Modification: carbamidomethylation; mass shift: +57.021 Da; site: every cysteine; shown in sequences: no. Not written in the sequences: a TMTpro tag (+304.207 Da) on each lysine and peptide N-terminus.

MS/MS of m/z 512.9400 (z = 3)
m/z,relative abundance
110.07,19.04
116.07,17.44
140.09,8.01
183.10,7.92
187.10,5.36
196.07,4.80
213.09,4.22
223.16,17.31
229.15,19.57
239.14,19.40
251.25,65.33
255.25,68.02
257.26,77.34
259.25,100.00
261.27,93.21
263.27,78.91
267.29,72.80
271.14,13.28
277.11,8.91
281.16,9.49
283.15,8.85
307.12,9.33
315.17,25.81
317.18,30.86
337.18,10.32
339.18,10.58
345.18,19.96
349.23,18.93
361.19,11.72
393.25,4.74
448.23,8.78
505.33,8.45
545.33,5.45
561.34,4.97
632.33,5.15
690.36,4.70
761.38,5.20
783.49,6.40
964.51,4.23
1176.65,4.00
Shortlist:
  REWESIAADR: 90%
Modified residues: only the fixed ones | Chemical formula: C60[13C]7H106N18[15N]2O21 | Precursor mass error: -2.3 ppm | Share of listed intensity explained: 3% | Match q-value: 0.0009 | Order not fixed by the main ion series: R1-W3, S5-A7, A8-R10
Ion assignments: {"y3": 361.19, "y6": 632.33, "y7": 761.38, "b7": 1176.65}

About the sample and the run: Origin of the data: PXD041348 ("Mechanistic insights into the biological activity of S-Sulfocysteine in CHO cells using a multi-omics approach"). This one is from Cricetulus griseus. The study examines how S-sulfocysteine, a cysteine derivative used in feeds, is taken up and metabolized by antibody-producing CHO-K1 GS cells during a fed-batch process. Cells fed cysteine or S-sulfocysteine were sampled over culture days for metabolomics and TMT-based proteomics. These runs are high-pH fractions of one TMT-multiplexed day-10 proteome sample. The sample: run type: fraction series; strain: CHO-K1 GS; material: cells; extract: tryptic peptides, high pH reversed-phase fraction; fraction: fraction 2. Proteins were digested with trypsin. The experiment used timsTOF Pro as its mass spectrometer.